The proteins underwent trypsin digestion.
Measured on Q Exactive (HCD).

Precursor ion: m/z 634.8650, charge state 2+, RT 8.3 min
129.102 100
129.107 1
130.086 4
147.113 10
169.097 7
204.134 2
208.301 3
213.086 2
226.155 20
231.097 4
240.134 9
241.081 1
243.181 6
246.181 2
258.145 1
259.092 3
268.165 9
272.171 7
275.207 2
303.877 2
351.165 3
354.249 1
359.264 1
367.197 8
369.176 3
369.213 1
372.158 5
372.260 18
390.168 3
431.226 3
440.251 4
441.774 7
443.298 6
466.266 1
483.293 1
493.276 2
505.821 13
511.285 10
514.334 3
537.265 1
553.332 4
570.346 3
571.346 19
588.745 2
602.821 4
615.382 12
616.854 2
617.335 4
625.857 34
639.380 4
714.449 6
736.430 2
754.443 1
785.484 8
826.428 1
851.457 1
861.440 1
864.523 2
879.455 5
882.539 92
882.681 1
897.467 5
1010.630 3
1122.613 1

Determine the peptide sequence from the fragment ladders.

A neutral mass of 1267.715 Da follows from the precursor at m/z 634.8650 with charge 2+.

y series, C-terminal residue first, counted from water plus a proton (19.018):
y1 147.113: +128.095 = K
y2 275.207: +128.094 = K
y3 372.260: +97.053 = P
y4 443.298: +71.038 = A
y5 514.334: +71.036 = A
y6 615.382: +101.048 = T
y7 714.449: +99.067 = V
y8 785.484: +71.035 = A
y9 882.539: +97.055 = P
y10 1010.630: +128.091 = K
Gap between the last y ion and the whole peptide (MH+): 258.09 = possibly E + E

b fragments, read from the N-terminus, starting with one proton (1.007):
b2 259.092: +258.085 = possibly E + E
b? 826.428: +567.336 = an open gap
b? 897.467: +71.039 = A
b? 1122.613: +225.146 = a gap that may be K + P (this step gives no order)
Remaining mass between the last b ion and MH+ - H2O: 128.10 = K

These singly charged ions give only part of the sequence: <gap 258.085>KPAVTAAPKK.

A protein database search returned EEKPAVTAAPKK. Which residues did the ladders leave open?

258.085 = EE (calculated 258.085)
Peptide mass: 1267.714 Da (calculated).

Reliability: 99%
Peaks accounted for: 147.11 y1, 275.21 y2, 372.26 y3, 443.30 y4, 514.33 y5, 615.38 y6, 714.45 y7, 785.48 y8, 882.54 y9, 441.77 y9^2, 1010.63 y10, 505.82 y10^2, 570.35 y11^2, 259.09 b2, 826.43 b8, 897.47 b9, 1122.61 b11, 129.10 y1-18, 130.09 y1-17, 354.25 y3-18, 864.52 y9-18, 241.08 b2-18, 369.18 b3-18, 537.27 b5-18, 879.46 b9-18, 231.10 a2, 625.86 parent-18^2, 169.10 internal PA, 226.16 internal KP, 240.13 internal AAP, 258.15 internal EK, 268.17 internal PAV, 369.21 internal PAVT, 440.25 internal PAVTA, 511.29 internal PAVTAA